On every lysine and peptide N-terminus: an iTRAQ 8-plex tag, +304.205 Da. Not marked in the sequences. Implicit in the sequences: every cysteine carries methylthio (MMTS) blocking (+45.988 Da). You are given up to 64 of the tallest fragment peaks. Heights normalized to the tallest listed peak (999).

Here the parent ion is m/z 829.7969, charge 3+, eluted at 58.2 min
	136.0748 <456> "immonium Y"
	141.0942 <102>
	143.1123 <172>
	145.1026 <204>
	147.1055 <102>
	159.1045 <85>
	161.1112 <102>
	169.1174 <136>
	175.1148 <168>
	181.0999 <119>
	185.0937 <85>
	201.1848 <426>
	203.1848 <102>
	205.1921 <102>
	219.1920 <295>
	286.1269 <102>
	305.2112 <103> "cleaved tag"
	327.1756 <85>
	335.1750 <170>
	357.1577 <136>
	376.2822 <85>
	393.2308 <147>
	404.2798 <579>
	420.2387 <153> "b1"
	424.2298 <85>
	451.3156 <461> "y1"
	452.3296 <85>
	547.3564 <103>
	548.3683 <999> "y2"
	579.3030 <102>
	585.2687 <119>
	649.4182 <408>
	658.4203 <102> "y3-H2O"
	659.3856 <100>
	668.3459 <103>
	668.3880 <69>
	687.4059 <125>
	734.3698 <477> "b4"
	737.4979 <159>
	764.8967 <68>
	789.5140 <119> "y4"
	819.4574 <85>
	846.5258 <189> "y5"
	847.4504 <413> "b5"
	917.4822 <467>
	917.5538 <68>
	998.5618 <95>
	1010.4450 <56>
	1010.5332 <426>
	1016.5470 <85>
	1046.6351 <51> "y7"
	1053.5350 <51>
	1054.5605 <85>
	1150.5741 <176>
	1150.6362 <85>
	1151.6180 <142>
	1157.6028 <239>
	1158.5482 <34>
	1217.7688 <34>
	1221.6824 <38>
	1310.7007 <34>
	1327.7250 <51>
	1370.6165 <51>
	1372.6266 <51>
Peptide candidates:
- DENAIYFLGNSLGLQPK [0.99]
Modifications: only the fixed ones
Theoretical neutral mass: 2486.3630 Da
Explained intensity: 32%
Bonds covered: 8 of 16
Protein's organism: Homo sapiens
Neutral mass: 2486.369 Da
Order not shown by the fragments: E2-A4, Y6-N10, S11-L12, L14-Q15

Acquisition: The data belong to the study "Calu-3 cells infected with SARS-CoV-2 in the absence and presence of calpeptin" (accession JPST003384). Sample: Homo sapiens. Sample details: strain: Calu-3; material: cells. The peptides come from proteins digested with trypsin. Source instrument: TripleTOF 5600.